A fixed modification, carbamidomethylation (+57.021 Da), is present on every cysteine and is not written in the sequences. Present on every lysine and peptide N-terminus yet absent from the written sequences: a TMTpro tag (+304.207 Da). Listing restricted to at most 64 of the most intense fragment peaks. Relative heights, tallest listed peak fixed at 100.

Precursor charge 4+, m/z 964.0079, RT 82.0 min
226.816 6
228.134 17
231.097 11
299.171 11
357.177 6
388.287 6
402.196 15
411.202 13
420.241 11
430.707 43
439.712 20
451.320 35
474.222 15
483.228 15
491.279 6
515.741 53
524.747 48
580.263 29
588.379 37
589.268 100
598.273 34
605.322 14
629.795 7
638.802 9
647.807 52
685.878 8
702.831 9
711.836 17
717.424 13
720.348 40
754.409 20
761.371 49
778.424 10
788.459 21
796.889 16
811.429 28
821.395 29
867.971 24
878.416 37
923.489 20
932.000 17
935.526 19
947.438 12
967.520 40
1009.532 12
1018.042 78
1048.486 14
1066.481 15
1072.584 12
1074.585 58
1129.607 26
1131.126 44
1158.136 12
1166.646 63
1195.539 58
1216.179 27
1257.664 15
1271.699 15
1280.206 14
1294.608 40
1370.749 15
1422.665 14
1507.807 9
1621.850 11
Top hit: DANDTGSTEVQVALLTAQINHLQGHFAEHK - confident, 99%
PTMs: only the fixed ones; Chemical formula: C155[13C]14H268N44[15N]4O54; Monoisotopic mass: 3852.0052 Da; Error: -0.7 ppm; Explained intensity: 63%; Backbone bonds with an ion: 27 of 29; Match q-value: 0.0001
Explained peaks:
  1018.042 y15++
  1166.646 y18++
  1195.539 b9+
  1074.585 y16++
  1131.126 y17++
  967.520 y14++
  720.348 b4+
  1294.608 b10+
  878.416 b6+
  588.379 y2+
  451.320 y1+
  821.395 b5+
  811.429 y11++
  1216.179 y19++
  1129.607 y7+
  867.971 y12++
  788.459 y4+
  754.409 y10++
  923.489 y13-NH3++
  935.526 y5+
  932.000 y13++
  228.134 int VQ
  1257.664 y8+
  1271.699 y20-NH3++
  1370.749 y9+
  1048.486 b8-H2O+
  1422.665 b11+
  1280.206 y20++
  605.322 b3+
  717.424 y3+
  1009.532 y15-NH3++
  947.438 b7-H2O+
  1072.584 y6+
  1158.136 y18-NH3++
  299.171 int QVA
  231.097 int TE
  420.241 b1+
  1621.850 y11+
  1507.807 y10+
  685.878 y9++
  491.279 b2+
  357.177 int EVQ

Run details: Enzymatic digestion was performed using trypsin. The mass spectrometer used for acquisition was Orbitrap Fusion Lumos.